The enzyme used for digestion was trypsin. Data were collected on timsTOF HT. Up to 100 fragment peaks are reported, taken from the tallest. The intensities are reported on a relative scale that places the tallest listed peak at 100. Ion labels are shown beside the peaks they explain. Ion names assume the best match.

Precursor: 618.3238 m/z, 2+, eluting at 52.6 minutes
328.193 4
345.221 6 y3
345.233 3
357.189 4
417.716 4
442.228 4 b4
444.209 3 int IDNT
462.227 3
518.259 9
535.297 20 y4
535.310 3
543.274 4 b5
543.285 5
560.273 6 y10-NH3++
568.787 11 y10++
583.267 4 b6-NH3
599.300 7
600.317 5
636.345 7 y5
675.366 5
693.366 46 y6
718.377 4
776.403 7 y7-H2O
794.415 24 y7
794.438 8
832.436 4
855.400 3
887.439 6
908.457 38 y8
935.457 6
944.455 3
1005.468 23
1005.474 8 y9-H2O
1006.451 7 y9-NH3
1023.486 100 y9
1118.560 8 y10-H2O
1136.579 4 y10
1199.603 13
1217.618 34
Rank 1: VIDNTGTW[Trp->Kynurenin]GIR
Estimated confidence: 90%
Mass error: +2.0 ppm
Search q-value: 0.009
Residues whose order the peaks leave open: G9-R11